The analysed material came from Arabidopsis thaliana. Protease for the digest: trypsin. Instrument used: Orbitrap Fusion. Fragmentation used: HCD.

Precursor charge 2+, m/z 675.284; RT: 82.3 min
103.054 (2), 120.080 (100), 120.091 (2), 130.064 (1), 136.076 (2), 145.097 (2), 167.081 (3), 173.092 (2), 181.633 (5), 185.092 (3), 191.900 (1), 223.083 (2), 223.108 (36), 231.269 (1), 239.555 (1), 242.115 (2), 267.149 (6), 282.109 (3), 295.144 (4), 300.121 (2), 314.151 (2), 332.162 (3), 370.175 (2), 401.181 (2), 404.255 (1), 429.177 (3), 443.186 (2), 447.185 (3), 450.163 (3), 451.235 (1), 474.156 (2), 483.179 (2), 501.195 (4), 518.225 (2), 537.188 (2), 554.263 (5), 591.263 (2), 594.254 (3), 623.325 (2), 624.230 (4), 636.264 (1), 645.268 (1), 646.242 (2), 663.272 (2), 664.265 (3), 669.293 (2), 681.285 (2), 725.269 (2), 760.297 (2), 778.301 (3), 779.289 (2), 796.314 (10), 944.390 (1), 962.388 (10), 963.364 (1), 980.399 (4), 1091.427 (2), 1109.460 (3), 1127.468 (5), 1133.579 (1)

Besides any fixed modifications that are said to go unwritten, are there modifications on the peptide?
The answer is no.

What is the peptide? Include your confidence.
ATSSNGYDPSFFG
Confidence in the match: very strong
Close rivals: none

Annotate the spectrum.
223.108 -> y2 | 370.175 -> y3 | 554.263 -> y5 | 669.293 -> y6 | 173.092 -> b2 | 518.225 -> b6 | 681.285 -> b7 | 796.314 -> b8 | 980.399 -> b10 | 1127.468 -> b11 | 242.115 -> b3-H2O | 443.186 -> b5-H2O | 501.195 -> b6-NH3 | 663.272 -> b7-H2O | 664.265 -> b7-NH3 | 778.301 -> b8-H2O | 779.289 -> b8-NH3 | 962.388 -> b10-H2O | 963.364 -> b10-NH3 | 1109.460 -> b11-H2O | 145.097 -> a2 | 167.081 -> internal PS-H2O | 185.092 -> internal PS | 267.149 -> internal FF-CO | 282.109 -> internal DPS-H2O | 295.144 -> internal FF | 300.121 -> internal DPS | 314.151 -> internal PSF-H2O | 332.162 -> internal PSF | 450.163 -> internal NGYD | 120.080 -> immonium F | 136.076 -> immonium Y

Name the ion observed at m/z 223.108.
m/z 223.108 = y2; the last 2 residues (FG), charge 1+.

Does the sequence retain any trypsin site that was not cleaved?
Zero.